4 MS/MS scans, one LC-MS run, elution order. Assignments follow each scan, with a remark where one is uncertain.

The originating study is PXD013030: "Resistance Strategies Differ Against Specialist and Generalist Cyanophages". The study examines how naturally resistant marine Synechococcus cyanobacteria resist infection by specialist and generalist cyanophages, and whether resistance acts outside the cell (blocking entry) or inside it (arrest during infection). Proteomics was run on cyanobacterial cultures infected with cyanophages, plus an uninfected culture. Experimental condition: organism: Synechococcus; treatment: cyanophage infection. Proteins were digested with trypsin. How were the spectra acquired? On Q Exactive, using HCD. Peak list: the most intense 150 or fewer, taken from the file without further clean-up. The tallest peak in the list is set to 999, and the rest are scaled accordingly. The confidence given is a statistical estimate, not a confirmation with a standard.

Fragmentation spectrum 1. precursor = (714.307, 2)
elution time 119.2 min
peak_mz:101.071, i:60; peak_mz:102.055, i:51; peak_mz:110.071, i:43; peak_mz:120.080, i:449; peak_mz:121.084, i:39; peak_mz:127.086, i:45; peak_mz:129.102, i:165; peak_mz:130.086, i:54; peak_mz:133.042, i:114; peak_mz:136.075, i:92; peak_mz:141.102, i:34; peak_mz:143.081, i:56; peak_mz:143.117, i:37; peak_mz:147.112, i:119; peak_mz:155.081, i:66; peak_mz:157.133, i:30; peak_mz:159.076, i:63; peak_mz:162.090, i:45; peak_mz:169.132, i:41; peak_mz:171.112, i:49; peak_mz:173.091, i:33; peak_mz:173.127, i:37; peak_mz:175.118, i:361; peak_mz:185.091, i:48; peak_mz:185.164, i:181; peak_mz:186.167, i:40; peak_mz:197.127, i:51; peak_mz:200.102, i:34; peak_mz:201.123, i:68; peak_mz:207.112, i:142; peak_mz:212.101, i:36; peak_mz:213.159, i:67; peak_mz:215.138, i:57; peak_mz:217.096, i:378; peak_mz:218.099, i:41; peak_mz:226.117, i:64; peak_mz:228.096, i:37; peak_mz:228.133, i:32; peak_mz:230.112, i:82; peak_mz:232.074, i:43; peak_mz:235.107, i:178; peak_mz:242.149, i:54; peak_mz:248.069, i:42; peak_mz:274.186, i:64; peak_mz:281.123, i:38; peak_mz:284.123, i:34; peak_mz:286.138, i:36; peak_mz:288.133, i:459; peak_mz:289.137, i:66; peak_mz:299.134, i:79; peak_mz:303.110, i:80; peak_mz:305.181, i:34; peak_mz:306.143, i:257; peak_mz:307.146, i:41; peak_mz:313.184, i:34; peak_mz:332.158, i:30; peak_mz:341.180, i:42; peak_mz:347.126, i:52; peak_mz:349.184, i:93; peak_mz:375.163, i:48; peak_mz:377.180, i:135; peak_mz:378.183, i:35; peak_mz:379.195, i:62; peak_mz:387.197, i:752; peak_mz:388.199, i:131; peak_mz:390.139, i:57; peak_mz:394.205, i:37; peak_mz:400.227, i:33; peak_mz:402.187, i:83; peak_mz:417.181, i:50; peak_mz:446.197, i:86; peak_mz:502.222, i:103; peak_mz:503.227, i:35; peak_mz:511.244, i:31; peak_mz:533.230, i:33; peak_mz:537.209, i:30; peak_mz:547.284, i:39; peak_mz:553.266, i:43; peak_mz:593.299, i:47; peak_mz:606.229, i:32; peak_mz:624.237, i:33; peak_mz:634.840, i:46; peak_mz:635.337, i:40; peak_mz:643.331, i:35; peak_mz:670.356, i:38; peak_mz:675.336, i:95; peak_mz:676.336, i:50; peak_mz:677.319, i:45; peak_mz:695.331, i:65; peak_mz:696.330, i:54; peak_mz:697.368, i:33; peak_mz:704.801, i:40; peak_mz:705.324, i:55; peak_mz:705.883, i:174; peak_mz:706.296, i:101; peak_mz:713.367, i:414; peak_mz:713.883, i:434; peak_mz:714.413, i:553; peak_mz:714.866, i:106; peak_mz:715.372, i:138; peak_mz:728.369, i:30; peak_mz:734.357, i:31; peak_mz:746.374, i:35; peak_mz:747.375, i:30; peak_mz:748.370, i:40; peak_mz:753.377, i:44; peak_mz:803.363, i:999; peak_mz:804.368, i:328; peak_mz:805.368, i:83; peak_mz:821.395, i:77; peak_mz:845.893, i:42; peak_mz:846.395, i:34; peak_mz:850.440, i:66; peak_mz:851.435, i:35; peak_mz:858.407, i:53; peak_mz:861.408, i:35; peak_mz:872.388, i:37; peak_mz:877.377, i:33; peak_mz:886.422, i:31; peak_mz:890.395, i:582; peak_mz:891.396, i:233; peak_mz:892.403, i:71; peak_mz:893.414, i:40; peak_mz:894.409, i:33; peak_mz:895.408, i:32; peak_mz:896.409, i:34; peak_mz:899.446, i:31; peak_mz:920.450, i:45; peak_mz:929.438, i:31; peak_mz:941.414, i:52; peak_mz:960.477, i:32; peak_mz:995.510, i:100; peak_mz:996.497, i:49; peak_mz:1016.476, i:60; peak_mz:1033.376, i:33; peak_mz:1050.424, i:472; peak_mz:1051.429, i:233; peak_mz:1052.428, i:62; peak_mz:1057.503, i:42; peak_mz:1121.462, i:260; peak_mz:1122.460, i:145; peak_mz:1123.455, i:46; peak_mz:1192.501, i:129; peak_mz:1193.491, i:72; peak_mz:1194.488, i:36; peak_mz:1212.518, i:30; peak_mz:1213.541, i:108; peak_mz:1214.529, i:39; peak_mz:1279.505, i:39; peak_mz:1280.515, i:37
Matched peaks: 120.080 immonium F, 121.084 immonium F isotope, 127.086 internal PG-CO, 133.042 immonium C(cam), 143.081 internal AA, 155.081 internal PG, 159.076 internal SA, 175.118 y1, 185.091 internal SP, 207.112 a2, 212.101 internal SAA-H2O, 217.096 b2-H2O, 218.099 b2-H2O isotope, 230.112 internal SAA, 232.074 internal AC(cam), 235.107 b2, 248.069 internal C(cam)S, 288.133 b3-H2O, 289.137 b3-H2O isotope, 303.110 internal AAC(cam), 306.143 b3, 307.146 b3 isotope, 349.184 a4, 377.180 b4, 378.183 b4 isotope, 387.197 y3, 388.199 y3 isotope, 402.187 y7++, 502.222 y4, 503.227 y4 isotope, 537.209 b5, 606.229 b6-H2O, 624.237 b6, 704.801 precursor-H2O++, 803.363 y7, 804.368 y7 isotope, 805.368 y7 2nd isotope, 872.388 y8-H2O, 890.395 y8, 891.396 y8 isotope, 892.403 y8 2nd isotope, 893.414 y8 3rd isotope, 1050.424 y9, 1051.429 y9 isotope, 1052.428 y9 2nd isotope, 1121.462 y10, 1122.460 y10 isotope, 1123.455 y10 2nd isotope, 1192.501 y11
Best match: FSAAC(cam)SPGFDPDR via the M+1 peak
How sure: 99%
Other contenders: n/a
Elemental formula: C61H87N17O21S | Share of listed intensity explained: 56% | Cleavages seen: 8 of 12 | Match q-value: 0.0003 | Precursor neutral mass: 1426.599 Da (M+1 peak)

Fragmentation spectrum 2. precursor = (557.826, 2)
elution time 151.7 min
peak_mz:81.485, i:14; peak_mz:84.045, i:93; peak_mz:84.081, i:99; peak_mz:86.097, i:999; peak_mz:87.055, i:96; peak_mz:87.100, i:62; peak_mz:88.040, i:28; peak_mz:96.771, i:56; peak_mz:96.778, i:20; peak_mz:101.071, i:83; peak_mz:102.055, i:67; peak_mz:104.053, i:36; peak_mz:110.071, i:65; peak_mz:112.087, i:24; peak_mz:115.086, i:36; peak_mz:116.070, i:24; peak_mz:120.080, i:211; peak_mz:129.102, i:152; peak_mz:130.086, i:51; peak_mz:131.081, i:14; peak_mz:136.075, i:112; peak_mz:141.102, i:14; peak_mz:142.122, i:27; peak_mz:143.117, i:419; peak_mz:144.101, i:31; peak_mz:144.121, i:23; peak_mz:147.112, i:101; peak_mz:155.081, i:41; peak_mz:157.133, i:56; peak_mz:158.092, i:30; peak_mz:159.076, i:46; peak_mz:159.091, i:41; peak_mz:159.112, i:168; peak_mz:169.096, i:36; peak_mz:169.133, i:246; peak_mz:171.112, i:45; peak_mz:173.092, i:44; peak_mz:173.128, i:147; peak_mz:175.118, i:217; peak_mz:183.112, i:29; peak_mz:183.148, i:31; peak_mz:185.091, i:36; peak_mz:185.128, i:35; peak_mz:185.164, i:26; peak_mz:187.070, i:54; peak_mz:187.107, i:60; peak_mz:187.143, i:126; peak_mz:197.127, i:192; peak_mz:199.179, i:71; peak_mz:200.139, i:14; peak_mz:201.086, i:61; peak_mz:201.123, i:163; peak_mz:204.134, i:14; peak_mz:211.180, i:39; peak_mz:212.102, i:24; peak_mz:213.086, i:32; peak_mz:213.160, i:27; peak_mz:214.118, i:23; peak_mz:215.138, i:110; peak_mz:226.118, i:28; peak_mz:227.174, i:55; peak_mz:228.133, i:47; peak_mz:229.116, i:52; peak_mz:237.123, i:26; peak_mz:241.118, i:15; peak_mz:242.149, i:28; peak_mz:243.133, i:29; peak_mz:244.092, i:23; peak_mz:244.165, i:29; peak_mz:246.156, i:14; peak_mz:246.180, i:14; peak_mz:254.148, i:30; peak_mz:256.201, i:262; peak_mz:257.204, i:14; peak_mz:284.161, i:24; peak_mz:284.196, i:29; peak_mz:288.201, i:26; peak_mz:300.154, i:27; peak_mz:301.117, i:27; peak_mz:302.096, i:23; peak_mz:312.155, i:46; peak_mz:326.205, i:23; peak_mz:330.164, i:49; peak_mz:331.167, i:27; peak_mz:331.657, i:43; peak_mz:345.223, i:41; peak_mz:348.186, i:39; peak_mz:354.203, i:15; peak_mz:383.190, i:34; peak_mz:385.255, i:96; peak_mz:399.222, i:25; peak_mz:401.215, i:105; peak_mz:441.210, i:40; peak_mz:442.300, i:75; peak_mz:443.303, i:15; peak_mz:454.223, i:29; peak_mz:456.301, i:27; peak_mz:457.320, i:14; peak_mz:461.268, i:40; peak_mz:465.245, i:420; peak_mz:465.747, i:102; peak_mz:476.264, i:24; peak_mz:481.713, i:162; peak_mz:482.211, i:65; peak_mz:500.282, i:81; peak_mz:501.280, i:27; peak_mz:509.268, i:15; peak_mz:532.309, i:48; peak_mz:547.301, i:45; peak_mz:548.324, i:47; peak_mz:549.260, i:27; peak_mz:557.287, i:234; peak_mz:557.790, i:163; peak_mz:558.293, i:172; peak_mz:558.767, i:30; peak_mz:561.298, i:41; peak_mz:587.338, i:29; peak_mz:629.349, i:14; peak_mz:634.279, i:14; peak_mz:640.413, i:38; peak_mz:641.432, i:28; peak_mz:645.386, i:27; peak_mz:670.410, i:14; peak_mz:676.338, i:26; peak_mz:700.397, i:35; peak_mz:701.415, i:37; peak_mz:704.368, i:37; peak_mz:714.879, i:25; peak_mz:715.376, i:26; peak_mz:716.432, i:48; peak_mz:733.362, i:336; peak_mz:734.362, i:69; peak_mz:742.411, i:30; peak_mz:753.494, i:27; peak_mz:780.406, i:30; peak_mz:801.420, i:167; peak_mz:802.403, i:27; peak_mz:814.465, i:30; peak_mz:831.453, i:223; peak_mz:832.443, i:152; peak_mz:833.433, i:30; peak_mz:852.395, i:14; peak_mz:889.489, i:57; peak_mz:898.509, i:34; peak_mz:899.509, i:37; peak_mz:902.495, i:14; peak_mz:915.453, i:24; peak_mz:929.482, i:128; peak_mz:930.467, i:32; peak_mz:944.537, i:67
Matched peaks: 84.081 immonium K-NH3, 86.097 immonium L/I, 87.100 immonium L/I isotope, 88.040 immonium D, 129.102 y1-H2O, 130.086 y1-NH3, 143.117 a1, 144.121 a1 isotope, 147.112 y1, 171.112 b1, 228.133 internal LGG, 242.149 internal ALG, 256.201 a2, 257.204 a2 isotope, 284.196 b2, 300.154 internal IDA, 348.186 y4, 399.222 b3, 461.268 y5, 532.309 y6, 645.386 y7, 716.432 y8, 831.453 y9, 944.537 y10
Best match: (cam)-LIDALALGGSK
How sure: 75%
Other contenders: n/a
Precursor neutral mass: 1113.637 Da

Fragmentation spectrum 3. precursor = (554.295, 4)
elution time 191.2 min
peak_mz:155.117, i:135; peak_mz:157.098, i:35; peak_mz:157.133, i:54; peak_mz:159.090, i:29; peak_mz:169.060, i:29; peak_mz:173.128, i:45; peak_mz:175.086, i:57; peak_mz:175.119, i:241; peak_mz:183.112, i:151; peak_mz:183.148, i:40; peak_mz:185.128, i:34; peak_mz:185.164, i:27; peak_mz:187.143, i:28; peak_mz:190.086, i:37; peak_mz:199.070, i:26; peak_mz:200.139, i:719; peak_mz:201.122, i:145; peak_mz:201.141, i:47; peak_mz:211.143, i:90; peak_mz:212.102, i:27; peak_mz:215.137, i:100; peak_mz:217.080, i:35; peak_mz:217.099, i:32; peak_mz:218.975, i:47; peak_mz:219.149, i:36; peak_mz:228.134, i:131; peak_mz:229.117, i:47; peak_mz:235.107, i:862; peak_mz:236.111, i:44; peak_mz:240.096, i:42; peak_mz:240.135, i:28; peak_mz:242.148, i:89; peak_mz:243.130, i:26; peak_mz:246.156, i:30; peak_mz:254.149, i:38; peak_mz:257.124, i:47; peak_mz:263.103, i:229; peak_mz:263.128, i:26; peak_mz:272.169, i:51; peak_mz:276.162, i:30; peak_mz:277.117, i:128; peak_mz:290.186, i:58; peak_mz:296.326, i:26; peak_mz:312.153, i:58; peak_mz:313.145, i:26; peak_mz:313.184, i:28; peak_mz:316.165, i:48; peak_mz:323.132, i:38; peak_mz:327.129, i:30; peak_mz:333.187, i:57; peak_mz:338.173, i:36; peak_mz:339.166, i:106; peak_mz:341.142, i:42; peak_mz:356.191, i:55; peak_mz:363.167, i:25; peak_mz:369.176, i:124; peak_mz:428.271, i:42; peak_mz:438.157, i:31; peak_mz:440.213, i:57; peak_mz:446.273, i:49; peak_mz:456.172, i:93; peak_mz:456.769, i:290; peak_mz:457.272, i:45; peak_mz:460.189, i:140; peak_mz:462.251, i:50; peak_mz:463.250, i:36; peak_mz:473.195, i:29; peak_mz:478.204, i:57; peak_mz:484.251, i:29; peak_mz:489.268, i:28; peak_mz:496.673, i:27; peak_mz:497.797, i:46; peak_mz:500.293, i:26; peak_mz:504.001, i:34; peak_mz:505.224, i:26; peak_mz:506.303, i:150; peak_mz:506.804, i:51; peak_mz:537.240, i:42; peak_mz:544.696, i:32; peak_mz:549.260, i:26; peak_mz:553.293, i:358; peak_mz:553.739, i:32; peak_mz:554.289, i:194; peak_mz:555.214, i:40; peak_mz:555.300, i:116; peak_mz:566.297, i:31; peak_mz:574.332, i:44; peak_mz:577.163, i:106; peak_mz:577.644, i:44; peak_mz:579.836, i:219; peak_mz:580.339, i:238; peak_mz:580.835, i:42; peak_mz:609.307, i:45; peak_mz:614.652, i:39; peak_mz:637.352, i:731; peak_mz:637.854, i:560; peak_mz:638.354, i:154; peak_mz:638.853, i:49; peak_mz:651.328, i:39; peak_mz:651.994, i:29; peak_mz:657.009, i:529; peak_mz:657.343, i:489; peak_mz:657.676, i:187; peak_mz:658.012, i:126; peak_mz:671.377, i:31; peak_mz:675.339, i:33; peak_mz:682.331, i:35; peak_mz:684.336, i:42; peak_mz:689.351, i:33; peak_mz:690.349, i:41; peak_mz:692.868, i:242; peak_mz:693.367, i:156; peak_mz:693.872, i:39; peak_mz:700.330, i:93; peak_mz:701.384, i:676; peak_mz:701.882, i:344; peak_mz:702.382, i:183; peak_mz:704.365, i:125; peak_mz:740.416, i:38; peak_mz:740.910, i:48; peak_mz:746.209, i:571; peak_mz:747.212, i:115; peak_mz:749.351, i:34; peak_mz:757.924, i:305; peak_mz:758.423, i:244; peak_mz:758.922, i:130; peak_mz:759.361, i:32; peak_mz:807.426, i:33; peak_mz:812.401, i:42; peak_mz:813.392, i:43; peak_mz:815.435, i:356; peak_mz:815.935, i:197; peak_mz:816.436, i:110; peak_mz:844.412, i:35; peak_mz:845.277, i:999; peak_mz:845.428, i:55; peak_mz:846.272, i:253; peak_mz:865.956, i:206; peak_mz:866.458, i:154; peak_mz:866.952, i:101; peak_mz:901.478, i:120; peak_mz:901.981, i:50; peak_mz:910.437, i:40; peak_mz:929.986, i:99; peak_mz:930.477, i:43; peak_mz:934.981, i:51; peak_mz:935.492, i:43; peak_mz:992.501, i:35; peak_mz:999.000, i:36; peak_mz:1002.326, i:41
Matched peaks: 157.098 internal VG, 175.119 y1, 199.070 internal TD-H2O, 200.139 a2, 201.122 internal DL-CO, 201.141 a2 isotope, 217.080 internal TD, 228.134 b2, 229.117 internal DL, 235.107 internal DF-CO, 236.111 internal DF-CO isotope, 242.148 internal IQ, 257.124 internal QGA, 263.103 internal DF, 272.169 y2, 339.166 b3-NH3, 356.191 b3, 428.271 y3, 456.769 y7++, 457.272 y7++ isotope, 484.251 b5, 497.797 y8-NH3++, 506.303 y8++, 506.804 y8++ isotope, 577.644 y14+++, 579.836 y9++, 580.339 y9++ isotope, 580.835 y9++ 2nd isotope, 637.352 y10++, 637.854 y10++ isotope, 638.354 y10++ 2nd isotope, 638.853 y10++ 3rd isotope, 692.868 y11-NH3++, 693.367 y11-NH3++ isotope, 693.872 y11-NH3++ 2nd isotope, 700.330 b7, 701.384 y11++, 701.882 y11++ isotope, 702.382 y11++ 2nd isotope, 757.924 y12++, 758.423 y12++ isotope, 758.922 y12++ 2nd isotope, 815.435 y13++, 815.935 y13++ isotope, 816.436 y13++ 2nd isotope, 865.956 y14++, 866.458 y14++ isotope, 866.952 y14++ 2nd isotope, 901.478 y15++, 901.981 y15++ isotope, 929.986 y16++
Best match: NIQGATDLQDFVGK(cam)LERPR
How sure: 60%
Other contenders: NIQGATDLQDFVGKLE(cam)RPR (prob. 10%)
Precursor neutral mass: 2213.151 Da

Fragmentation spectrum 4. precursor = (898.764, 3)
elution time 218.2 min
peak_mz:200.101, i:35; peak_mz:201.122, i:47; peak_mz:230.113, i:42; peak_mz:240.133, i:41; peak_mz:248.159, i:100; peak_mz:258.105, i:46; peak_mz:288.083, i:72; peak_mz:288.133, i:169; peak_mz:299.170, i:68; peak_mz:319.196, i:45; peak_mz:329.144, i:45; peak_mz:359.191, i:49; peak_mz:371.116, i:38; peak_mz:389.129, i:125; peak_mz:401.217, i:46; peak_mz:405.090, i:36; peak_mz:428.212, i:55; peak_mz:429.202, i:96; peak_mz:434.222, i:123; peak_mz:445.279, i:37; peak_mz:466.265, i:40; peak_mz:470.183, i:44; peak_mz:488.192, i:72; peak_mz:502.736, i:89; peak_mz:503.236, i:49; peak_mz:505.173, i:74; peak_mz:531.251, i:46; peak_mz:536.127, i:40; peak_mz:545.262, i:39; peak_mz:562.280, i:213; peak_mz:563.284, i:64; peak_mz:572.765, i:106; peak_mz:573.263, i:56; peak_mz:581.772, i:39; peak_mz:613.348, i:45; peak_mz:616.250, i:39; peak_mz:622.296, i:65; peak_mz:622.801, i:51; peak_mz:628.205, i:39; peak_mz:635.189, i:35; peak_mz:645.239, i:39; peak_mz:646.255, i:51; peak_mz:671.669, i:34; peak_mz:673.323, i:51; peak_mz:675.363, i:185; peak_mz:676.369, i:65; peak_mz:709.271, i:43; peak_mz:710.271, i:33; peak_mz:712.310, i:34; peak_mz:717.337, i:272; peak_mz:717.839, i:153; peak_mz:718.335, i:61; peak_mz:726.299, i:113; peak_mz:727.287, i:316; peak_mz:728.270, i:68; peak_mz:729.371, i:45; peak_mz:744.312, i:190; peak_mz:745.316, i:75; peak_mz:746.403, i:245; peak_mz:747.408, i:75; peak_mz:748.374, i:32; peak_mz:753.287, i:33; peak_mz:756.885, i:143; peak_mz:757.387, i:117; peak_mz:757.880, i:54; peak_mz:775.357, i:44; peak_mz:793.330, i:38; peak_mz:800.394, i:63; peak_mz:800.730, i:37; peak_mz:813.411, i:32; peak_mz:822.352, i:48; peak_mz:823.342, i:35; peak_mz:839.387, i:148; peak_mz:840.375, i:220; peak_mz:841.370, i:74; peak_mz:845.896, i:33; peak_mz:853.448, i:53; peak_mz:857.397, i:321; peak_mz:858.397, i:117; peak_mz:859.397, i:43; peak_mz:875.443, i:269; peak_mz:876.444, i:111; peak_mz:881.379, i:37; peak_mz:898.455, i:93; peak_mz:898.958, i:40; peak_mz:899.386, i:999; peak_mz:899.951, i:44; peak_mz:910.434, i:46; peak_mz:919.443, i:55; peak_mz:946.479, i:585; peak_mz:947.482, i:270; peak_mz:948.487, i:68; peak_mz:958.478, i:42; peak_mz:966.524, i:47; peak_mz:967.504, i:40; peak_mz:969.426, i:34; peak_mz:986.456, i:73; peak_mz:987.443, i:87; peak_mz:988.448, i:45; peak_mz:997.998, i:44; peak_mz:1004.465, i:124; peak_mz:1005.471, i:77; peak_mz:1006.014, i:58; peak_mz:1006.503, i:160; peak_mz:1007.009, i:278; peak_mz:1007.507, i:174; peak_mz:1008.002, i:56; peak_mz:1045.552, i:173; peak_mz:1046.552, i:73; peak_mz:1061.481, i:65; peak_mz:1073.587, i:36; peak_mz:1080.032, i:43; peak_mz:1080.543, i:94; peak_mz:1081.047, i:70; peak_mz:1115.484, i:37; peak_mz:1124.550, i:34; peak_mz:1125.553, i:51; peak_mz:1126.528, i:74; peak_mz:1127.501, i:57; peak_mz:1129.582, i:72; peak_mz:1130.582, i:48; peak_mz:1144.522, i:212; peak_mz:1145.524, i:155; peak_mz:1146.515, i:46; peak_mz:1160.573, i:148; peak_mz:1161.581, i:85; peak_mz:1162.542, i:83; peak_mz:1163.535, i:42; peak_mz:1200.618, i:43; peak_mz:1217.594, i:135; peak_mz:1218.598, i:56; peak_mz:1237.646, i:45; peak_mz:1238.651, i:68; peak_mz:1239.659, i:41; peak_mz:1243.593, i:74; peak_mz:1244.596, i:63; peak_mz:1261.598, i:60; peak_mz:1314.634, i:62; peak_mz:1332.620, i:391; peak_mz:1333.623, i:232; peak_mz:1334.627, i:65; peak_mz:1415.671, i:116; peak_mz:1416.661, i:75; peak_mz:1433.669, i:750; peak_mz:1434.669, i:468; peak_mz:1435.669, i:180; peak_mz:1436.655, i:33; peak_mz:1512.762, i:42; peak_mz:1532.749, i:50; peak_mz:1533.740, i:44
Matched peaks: 201.122 internal TV, 230.113 b2, 248.159 y2, 288.083 internal N(deam)GD, 319.196 y3, 329.144 internal DNV, 359.191 internal GTVT, 389.129 internal TN(deam)GD, 428.212 internal AIQD, 434.222 y4, 562.280 y5, 563.284 y5 isotope, 645.239 b6, 675.363 y6, 676.369 y6 isotope, 717.337 y14++, 717.839 y14++ isotope, 718.335 y14++ 2nd isotope, 726.299 b7-H2O, 727.287 b7-NH3, 729.371 y7-NH3, 744.312 b7, 745.316 b7 isotope, 746.403 y7, 747.408 y7 isotope, 839.387 b8-H2O, 840.375 b8-NH3, 857.397 b8, 858.397 b8 isotope, 859.397 b8 2nd isotope, 875.443 y8, 876.444 y8 isotope, 910.434 y18-H2O++, 919.443 y18++, 946.479 y9, 947.482 y9 isotope, 948.487 y9 2nd isotope, 986.456 b9-H2O, 987.443 b9-NH3, 988.448 b9-NH3 isotope, 1004.465 b9, 1005.471 b9 isotope, 1045.552 y10, 1046.552 y10 isotope, 1061.481 b10, 1144.522 b11-H2O, 1145.524 b11-H2O isotope, 1160.573 y11, 1161.581 y11 isotope, 1162.542 b11, 1217.594 y12, 1218.598 y12 isotope, 1243.593 b12-H2O, 1244.596 b12-H2O isotope, 1261.598 b12, 1332.620 y13, 1333.623 y13 isotope, 1334.627 y13 2nd isotope, 1415.671 y14-H2O, 1433.669 y14, 1434.669 y14 isotope, 1435.669 y14 2nd isotope, 1532.749 y15, 1533.740 y15 isotope
Best match: QTGEDNVLFGTVTN(deam)GDVAEAIQDATK
How sure: 99%
Other contenders: n/a
Elemental formula: C113H180N30O46 | Share of listed intensity explained: 60% | Cleavages seen: 20 of 25 | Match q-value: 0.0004 | Precursor neutral mass: 2693.270 Da